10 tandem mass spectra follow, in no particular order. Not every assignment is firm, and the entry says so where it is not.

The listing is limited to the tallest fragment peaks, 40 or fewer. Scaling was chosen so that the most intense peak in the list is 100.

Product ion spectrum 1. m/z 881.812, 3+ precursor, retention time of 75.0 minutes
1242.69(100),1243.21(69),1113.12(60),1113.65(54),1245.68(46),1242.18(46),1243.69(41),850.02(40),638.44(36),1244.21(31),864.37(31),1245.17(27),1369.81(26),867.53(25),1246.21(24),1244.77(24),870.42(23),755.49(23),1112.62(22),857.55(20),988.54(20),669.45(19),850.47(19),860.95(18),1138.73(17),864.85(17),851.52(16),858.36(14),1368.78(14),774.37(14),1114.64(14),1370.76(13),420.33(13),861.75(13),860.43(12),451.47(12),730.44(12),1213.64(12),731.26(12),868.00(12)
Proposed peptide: no peptide assigned
Observed mass: 2642.414 Da

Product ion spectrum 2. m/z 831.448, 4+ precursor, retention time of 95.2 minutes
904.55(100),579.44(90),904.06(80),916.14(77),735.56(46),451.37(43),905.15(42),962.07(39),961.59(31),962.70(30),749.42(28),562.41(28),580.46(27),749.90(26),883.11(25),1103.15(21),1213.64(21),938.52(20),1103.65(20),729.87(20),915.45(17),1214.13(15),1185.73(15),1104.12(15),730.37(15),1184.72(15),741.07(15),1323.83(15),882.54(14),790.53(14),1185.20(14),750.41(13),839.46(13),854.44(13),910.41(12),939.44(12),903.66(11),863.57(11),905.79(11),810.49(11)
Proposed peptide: [+304.2071]-IDSIPHLN[+0.9840]NSTPLVDPSVYGYGVQK[+304.2071]
Certainty: tentative
Runners-up: [+304.2071]-IDSIPHLNN[+0.9840]STPLVDPSVYGYGVQK[+304.2071], tentative
Observed mass: 3321.763 Da
Fragment assignments (top candidate): [(451.37, "y1+"), (579.44, "y2+"), (735.56, "y4+"), (749.42, "b11++"), (854.44, "b13++"), (904.06, "b14++"), (961.59, "b15++"), (1103.15, "b18++"), (1184.72, "b19++"), (562.41, "y2-NH3+"), (938.52, "y6-NH3+"), (580.46, "y2+ isotope"), (939.44, "y6-NH3+ isotope")]

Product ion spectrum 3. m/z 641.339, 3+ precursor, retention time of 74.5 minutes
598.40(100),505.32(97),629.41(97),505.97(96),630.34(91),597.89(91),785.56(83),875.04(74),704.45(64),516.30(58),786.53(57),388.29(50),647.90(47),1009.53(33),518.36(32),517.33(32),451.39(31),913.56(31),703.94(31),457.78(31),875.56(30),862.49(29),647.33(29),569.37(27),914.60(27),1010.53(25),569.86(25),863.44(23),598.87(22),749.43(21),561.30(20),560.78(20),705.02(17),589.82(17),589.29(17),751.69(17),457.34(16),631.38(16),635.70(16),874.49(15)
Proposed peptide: [+304.2071]-GGVNDN[+0.9840]FQGVLQNVR
Certainty: tentative
Runners-up: [+304.2071]-GGVN[+0.9840]DNFQGVLQNVR, tentative
Species: Homo sapiens | Observed mass: 1920.995 Da
Fragment assignments (top candidate): [(388.29, "y3+"), (516.30, "y4+"), (629.41, "y5+"), (785.56, "y7+"), (913.56, "y8+"), (457.34, "y8++"), (518.36, "b3+"), (862.49, "b6+"), (1009.53, "b7+"), (505.32, "b7++"), (569.37, "b8++"), (597.89, "b9++"), (647.33, "b10++"), (703.94, "b11++"), (874.49, "b14++"), (635.70, "precursor-H2O+++"), (1010.53, "b7+ isotope")]

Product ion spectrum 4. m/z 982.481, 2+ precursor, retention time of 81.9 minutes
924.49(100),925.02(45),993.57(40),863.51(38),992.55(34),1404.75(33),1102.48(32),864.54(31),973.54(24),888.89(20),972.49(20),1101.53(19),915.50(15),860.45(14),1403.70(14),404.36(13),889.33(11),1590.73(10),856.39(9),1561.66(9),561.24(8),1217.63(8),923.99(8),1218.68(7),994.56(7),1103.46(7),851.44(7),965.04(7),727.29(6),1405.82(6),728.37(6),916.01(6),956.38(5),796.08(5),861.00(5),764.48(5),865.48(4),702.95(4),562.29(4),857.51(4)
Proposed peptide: [+304.2071]-VTN[+0.9840]GSVEPQGEWEGAV
Certainty: fairly confident
Runners-up: n/a
Mods: a TMTpro tag on the N-terminus and deamidation on N3 | Chemical formula: C79[13C]7H131N19[15N]2O31 | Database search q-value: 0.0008 | Species: Homo sapiens | Observed mass: 1962.947 Da | Stretches of unproven order: T2-S5, P8-Q9, G10-E11, W12-V16
Fragment assignments: [(561.24, "y5+"), (972.49, "y9+"), (1101.53, "y10+"), (404.36, "b1+"), (764.48, "b5+"), (863.51, "b6+"), (992.55, "b7+"), (1217.63, "b9+"), (1403.70, "b11+"), (973.54, "precursor-H2O++"), (1218.68, "b9+ isotope")]

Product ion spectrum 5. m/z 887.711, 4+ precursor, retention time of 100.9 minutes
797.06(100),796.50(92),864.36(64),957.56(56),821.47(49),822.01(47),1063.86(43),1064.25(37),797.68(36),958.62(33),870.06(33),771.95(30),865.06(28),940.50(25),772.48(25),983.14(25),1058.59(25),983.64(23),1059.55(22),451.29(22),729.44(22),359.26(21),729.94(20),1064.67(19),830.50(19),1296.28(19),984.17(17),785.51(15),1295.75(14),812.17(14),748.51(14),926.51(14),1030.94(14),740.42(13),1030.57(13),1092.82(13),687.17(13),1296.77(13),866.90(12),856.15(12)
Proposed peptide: [+304.2071]-MQHLNPDPQLIPEQITTDITPEC[+57.0215]LVSPR selected as M+1
Certainty: tentative
Runners-up: n/a
Observed mass: 3546.815 Da (M+1 peak)
Fragment assignments: [(359.26, "y3+"), (957.56, "y8+"), (1058.59, "y9+"), (1295.75, "b20++"), (940.50, "y8-NH3+"), (796.50, "b11++ or b4-H2O+"), (958.62, "y8+ isotope")]

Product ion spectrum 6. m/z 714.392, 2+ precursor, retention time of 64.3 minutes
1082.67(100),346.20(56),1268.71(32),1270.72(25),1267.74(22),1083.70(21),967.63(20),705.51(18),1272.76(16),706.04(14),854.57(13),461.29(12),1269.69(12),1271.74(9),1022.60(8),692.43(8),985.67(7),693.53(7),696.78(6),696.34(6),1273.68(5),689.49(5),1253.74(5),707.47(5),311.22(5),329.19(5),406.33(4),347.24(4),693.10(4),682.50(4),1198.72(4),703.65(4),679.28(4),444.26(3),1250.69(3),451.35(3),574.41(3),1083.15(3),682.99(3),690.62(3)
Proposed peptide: [+304.2071]-TSTIFLN[+0.9840]GNR
Certainty: confident
Runners-up: n/a
Mods: a TMTpro tag on the N-terminus and deamidation on N7 | Chemical formula: C56[13C]7H103N15[15N]2O20 | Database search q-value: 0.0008 | Species: Homo sapiens | Observed mass: 1426.769 Da | Stretches of unproven order: S2-I4, G8-N9
Fragment assignments: [(346.20, "y3+"), (461.29, "y4+"), (574.41, "y5+"), (1022.60, "y9+"), (406.33, "b1+"), (707.47, "b4+"), (854.57, "b5+"), (967.63, "b6+"), (1082.67, "b7+"), (1253.74, "b9+"), (329.19, "y3-NH3+"), (444.26, "y4-NH3+"), (689.49, "b4-H2O+"), (705.51, "precursor-H2O++"), (690.62, "b4-H2O+ isotope")]

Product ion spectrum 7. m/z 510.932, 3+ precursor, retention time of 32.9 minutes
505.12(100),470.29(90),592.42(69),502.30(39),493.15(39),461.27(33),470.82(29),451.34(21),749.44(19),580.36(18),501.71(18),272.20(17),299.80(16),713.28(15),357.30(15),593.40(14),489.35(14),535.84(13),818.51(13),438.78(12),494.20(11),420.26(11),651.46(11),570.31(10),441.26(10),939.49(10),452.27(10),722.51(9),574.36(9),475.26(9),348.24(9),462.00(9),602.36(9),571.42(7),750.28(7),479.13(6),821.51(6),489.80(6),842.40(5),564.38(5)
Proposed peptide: [+304.2071]-TSVPEN[+0.9840]HAQSR
Certainty: confident
Runners-up: n/a
Mods: a TMTpro tag on the N-terminus and deamidation on N6 | Chemical formula: C57[13C]7H104N18[15N]2O23 | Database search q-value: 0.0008 | Species: Homo sapiens | Observed mass: 1529.774 Da | Stretches of unproven order: T1-V3, A8-R11
Fragment assignments: [(461.27, "y4+"), (299.80, "y5++"), (713.28, "y6+"), (357.30, "y6++"), (842.40, "y7+"), (939.49, "y8+"), (470.29, "y8++"), (592.42, "b3+"), (818.51, "b5+"), (535.84, "b7++"), (580.36, "y5-H2O+"), (348.24, "y6-H2O++"), (475.26, "b2-H2O+"), (574.36, "b3-H2O+"), (564.38, "a3+"), (505.12, "precursor-H2O+++"), (593.40, "b3+ isotope")]

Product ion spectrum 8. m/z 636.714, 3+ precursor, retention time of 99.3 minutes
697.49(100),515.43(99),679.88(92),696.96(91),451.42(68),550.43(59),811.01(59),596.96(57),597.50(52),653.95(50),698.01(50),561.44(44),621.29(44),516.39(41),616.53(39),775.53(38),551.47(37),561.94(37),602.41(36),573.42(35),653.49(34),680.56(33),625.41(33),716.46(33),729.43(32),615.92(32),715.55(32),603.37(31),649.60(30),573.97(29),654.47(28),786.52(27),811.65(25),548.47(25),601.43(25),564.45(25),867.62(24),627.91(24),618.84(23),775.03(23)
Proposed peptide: [+304.2071]-VSFSSPLVAISGVALR selected as M+1
Certainty: fairly confident
Runners-up: n/a
Mods: a TMTpro tag on the N-terminus | Chemical formula: C81[13C]7H148N20[15N]2O24 | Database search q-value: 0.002 | Species: Homo sapiens | Observed mass: 1907.120 Da (M+1 peak) | Stretches of unproven order: V1-S5, P6-V8, G12-V13, A14-R16
Fragment assignments: [(515.43, "y5+"), (602.41, "y6+"), (715.55, "y7+"), (786.52, "y8+"), (548.47, "y11++"), (561.44, "b8++"), (596.96, "b9++"), (653.49, "b10++"), (696.96, "b11++"), (775.03, "b13++"), (516.39, "y5+ isotope")]

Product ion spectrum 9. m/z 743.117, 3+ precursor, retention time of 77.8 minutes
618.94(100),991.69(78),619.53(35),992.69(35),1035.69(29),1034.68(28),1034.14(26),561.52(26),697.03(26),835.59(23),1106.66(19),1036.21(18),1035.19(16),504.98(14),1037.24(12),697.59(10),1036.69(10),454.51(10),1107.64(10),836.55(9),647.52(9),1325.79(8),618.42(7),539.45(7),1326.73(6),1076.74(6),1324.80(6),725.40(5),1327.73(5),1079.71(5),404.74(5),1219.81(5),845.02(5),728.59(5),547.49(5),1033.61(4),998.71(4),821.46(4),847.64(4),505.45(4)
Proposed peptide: [+304.2071]-AK[+304.2071]VTLN[+0.9840]GVPAQPLGPR
Certainty: confident
Runners-up: n/a
Mods: a TMTpro tag on the N-terminus, a TMTpro tag on K2 and deamidation on N6 | Chemical formula: C88[13C]14H173N23[15N]4O27 | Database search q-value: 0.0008 | Species: Homo sapiens | Observed mass: 2226.329 Da | Stretches of unproven order: K2-V3, P9-Q11, P12-R16
Fragment assignments: [(539.45, "y5+"), (835.59, "y8+"), (991.69, "y10+"), (1106.66, "y11+"), (618.42, "y15+++"), (454.51, "b3++"), (504.98, "b4++"), (561.52, "b5++"), (618.94, "b6++"), (647.52, "b7++"), (697.03, "b8++"), (845.02, "b11++"), (836.55, "y8+ isotope"), (992.69, "y10+ isotope"), (1107.64, "y11+ isotope")]

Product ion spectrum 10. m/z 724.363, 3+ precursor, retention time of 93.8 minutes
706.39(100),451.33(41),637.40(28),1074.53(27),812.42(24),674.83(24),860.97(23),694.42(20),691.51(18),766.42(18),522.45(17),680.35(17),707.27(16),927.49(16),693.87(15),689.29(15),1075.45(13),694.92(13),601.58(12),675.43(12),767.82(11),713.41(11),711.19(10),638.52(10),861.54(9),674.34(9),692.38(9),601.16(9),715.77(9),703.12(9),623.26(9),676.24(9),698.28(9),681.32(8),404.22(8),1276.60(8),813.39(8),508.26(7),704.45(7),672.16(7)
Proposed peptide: [+304.2071]-GFGFVDFN[+0.9840]SEEDAK[+304.2071]
Certainty: fairly confident
Runners-up: n/a
Mods: a TMTpro tag on the N-terminus, deamidation on N8 and a TMTpro tag on K14 | Chemical formula: C86[13C]14H145N17[15N]4O32 | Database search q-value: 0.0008 | Species: Homo sapiens | Observed mass: 2170.067 Da | Stretches of unproven order: G1-F4, N8-S9
Fragment assignments: [(451.33, "y1+"), (522.45, "y2+"), (637.40, "y3+"), (766.42, "y4+"), (623.26, "y8++"), (680.35, "y9++"), (713.41, "b4+"), (812.42, "b5+"), (927.49, "b6+"), (1074.53, "b7+"), (1276.60, "b9+"), (767.82, "b11++"), (860.97, "b13++"), (694.42, "b10-H2O++"), (638.52, "y3+ isotope"), (813.39, "b5+ isotope"), (1075.45, "b7+ isotope")]

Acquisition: The sample was prepared from Homo sapiens. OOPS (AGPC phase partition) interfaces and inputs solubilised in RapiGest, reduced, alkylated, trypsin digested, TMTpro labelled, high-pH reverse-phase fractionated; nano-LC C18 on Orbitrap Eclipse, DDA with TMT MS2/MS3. Sample conditions: material: cultured cells; extract: OOPS interface (RNA-bound proteins); mixed conditions: mesothelioma patient-derived cell lines 7T, 8T, 13T and healthy primary control cells. Digested with trypsin. Fragmentation method: CID. Fragment m/z values are accurate only to about 0.5.